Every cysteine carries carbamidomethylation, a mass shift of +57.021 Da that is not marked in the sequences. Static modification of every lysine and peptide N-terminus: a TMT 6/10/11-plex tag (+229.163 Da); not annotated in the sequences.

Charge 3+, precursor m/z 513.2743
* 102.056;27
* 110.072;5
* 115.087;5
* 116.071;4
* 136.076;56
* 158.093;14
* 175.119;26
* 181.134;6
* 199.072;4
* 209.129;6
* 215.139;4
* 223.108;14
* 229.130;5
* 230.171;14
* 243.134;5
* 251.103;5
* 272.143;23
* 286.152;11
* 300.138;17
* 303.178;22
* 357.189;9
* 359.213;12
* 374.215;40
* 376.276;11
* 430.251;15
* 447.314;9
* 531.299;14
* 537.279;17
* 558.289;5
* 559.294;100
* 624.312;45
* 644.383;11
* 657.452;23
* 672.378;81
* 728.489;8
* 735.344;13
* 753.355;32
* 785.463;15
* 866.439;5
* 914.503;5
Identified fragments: Imm-E at 102.056 | Imm-Y at 136.076 | y1-NH3 at 158.093 | y1 at 175.119 | internal EL-CO at 215.139 | internal SY-CO at 223.108 | y2-NH3 at 229.130 | intact tag at 230.171 | internal EL at 243.134 | internal SY at 251.103 | y3-NH3 at 286.152 | y3 at 303.178 | y4-NH3 at 357.189 | b1 at 359.213 | y4 at 374.215 | b2 at 430.251 | a3 at 531.299 | y5 at 537.279 | b3 at 559.294 | y6 at 624.312 | a4 at 644.383 | b4 at 672.378 | y7-H2O at 735.344 | y7 at 753.355 | b5 at 785.463 | y8 at 866.439 | b6 at 914.503
Top candidate: EAELLESYAGAR (99%)
Modified residues: only the fixed ones; Molecular formula: C64[13C]4H109N16[15N]O23; Backbone bonds with an ion: 10 of 11; Source protein: Prothrombin (f2, A0A669E3T1); Measured neutral mass: 1536.801 Da

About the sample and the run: The sample under study is from Oreochromis niloticus niloticus. Nile tilapia were infected with a virulent Streptococcus agalactiae strain (HN016) or its attenuated passage-derived strain (YM001), alongside uninfected controls, to study how the pathogen causes acute meningitis. Host tissues were analysed by TMT-labelled quantitative proteomics with high-pH peptide fractionation. Experimental condition: fraction: 5. Digestion of the proteins employed trypsin. These are HCD spectra acquired on Q Exactive.